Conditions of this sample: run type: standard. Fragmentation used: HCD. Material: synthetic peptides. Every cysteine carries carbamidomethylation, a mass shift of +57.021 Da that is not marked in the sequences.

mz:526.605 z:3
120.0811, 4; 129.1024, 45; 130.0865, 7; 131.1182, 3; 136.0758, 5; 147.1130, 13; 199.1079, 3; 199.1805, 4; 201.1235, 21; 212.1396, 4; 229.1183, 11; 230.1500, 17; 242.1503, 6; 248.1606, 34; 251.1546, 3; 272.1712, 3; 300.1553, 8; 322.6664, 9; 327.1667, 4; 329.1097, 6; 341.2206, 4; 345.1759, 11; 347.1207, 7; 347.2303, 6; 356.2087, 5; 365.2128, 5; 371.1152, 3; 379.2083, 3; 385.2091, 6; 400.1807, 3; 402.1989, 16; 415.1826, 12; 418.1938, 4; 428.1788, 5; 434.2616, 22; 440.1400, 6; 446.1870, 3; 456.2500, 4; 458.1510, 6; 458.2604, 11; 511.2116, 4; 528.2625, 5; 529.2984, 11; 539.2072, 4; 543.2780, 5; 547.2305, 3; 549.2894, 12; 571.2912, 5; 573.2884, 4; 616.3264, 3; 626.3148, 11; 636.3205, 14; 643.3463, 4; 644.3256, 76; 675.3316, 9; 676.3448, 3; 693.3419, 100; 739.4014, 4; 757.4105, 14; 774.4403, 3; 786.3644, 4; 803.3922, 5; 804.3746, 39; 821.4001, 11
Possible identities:
- TKDLADLQGSDSVTK, probability 0.99
Modified residues: none
Molecular formula: C65H112N18O27
Matched intensity: 82%
Measured neutral mass: 1576.793 Da
Residues the ladder does not order: T1-K2
Interpreted peaks: y1-H2O at 129.1024; y1-NH3 at 130.0865; y1 at 147.1130; int(VT) at 201.1235; b2-H2O at 212.1396; int(DL) at 229.1183; b2 at 230.1500; int(LQ) at 242.1503; y2 at 248.1606; int(DLA) at 300.1553; b6++ at 322.6664; b3-H2O at 327.1667; b3 at 345.1759; int(GSDS) at 347.1207; y3 at 347.2303; b7++ at 379.2083; y8-H2O++ at 402.1989; int(DLAD) at 415.1826; y4 at 434.2616; b4 at 458.2604; b5 at 529.2984; y5 at 549.2894; a6 at 616.3264; b6-H2O at 626.3148; y6 at 636.3205; b6 at 644.3256; y7-H2O at 675.3316; y7 at 693.3419; b7-H2O at 739.4014; b7 at 757.4105; y8-H2O at 803.3922; y8-NH3 at 804.3746; y8 at 821.4001